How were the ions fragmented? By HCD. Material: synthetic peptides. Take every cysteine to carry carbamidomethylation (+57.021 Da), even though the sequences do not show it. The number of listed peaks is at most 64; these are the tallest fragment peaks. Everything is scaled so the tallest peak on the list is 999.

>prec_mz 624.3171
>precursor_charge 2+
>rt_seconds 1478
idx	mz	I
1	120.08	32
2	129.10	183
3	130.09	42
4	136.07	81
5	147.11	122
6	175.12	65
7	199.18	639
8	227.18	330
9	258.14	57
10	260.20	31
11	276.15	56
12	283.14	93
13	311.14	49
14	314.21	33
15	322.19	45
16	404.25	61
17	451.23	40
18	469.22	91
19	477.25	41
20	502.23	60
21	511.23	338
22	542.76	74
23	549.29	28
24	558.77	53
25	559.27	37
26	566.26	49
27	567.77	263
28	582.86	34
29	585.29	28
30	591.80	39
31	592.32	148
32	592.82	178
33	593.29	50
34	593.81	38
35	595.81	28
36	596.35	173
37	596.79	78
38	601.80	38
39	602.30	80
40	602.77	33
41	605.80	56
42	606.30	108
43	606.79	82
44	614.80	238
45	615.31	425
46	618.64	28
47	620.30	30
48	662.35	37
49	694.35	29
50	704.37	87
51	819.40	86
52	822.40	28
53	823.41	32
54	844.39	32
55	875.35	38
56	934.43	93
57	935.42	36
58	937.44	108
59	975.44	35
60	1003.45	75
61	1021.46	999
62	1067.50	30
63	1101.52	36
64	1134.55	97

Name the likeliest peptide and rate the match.
LLSDDNWKEK
Match probability: 99%
Alternatives: -

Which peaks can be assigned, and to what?
1021.46 y8, 199.18 a2, 615.31 precursor-H2O^2, 511.23 y8^2, 227.18 b2, 567.77 y9^2, 129.10 y1-H2O, 147.11 y1, 1134.55 y9, 934.43 y7, 704.37 y5, 819.40 y6, 1003.45 y8-H2O, 542.76 b9-NH3^2, 404.25 y3, 502.23 y8-H2O^2, 258.14 y2-H2O, 276.15 y2, 558.77 y9-H2O^2, 130.09 y1-NH3, 559.27 y9-NH3^2, 1101.52 b9, 314.21 b3

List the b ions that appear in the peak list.
b2, b3 and b9.

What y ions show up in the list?
y1, y2, y3, y5, y6, y7, y8 and y9.

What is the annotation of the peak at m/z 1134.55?
The annotation at m/z 1134.55 is y9, which stands for the last 9 residues (LSDDNWKEK), charge 1+.